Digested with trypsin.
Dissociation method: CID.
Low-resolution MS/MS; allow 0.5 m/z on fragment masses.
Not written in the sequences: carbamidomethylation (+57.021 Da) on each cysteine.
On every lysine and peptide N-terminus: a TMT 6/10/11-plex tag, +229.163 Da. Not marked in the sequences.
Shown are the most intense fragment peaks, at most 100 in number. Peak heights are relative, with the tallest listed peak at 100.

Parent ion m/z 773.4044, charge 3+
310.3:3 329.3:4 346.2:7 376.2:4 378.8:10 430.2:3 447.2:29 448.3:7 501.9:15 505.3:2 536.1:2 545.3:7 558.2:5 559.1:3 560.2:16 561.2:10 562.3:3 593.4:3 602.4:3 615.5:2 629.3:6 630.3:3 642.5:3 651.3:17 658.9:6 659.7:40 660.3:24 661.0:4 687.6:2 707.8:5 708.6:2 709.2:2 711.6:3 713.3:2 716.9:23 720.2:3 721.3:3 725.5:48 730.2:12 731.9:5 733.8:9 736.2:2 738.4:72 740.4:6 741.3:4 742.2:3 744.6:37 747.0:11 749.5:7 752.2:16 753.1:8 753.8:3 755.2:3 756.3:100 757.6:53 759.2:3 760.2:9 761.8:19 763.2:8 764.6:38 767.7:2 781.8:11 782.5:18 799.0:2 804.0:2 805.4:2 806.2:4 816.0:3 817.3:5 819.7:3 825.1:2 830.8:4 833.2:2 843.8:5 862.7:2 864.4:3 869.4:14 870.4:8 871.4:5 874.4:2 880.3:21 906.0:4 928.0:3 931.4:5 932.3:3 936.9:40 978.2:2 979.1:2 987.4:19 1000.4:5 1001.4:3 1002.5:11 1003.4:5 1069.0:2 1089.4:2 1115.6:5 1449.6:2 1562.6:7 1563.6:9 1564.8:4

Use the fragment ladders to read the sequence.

Charge 3+ and m/z 773.4044 put the neutral mass of the precursor at 2317.191 Da.

y ions read from the C-terminal end; the starting point is water plus a proton (19.018):
y? 346.2: +327.2 = a gap, not read here
y? 447.2: +101.0 = T
y? 560.2: +113.0 = L/I
y? 756.3: +196.1 = perhaps P + V (order unknown)
y? 869.4: +113.1 = L/I
y? 1000.4: +131.0 = M
y? 1115.6: +115.2 = D
Remainder from the last y ion to MH+: 1202.6 = a gap, not read here

Beginning at a proton (1.007), read the b ions from the N-terminus:
b1 329.3: +328.3 = V with the terminal +229.16
b? 629.3: +300.0 = perhaps H + Y, or N + W (order unknown)
b? 730.2: +100.9 = T
b? 817.3: +87.1 = S
b? 931.4: +114.1 = N
b? 1002.5: +71.1 = A
b? 1089.4: +86.9 = S
b? 1449.6: +360.2 = a gap, not read here
b? 1562.6: +113.0 = L/I

Given the precursor mass, the b ion at 1089.4 and the y ion at 1115.6 break bonds that are 114.2 apart: N

Putting the steps together: V<300.0>TSNASNDML<196.1>LT<327.2>. This is not a full sequence. Read L as L or I.

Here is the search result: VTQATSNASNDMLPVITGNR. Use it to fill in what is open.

- TQA: calculated 300.143, observed 300.0
- PV: calculated 196.121, observed 196.1
- GNR: calculated 327.166, observed 327.2
The whole peptide comes to 2317.190 Da, against 2317.191 measured.

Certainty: almost certain
Assignments: 329.3 -> b(1) | 346.2 -> y(3) | 378.8 -> y(7)++ | 447.2 -> y(4) | 448.3 -> y(4) isotope | 501.9 -> b(8)++ | 560.2 -> y(5) | 629.3 -> b(4) | 630.3 -> b(4) isotope | 658.9 -> y(12)++ | 659.7 -> b(11)++ | 713.3 -> b(5)-NH3 | 725.5 -> b(12)++ | 730.2 -> b(5) | 738.4 -> y(7)-H2O | 756.3 -> y(7) | 781.8 -> b(13)++ | 817.3 -> b(6) | 869.4 -> y(8) | 870.4 -> y(8) isotope | 880.3 -> b(15)++ | 931.4 -> b(7) | 932.3 -> b(7) isotope | 936.9 -> b(16)++ | 987.4 -> b(17)++ | 1000.4 -> y(9) | 1001.4 -> y(9) isotope | 1002.5 -> b(8) | 1003.4 -> b(8) isotope | 1089.4 -> b(9) | 1115.6 -> y(10) | 1449.6 -> b(12) | 1562.6 -> b(13) | 1563.6 -> b(13) isotope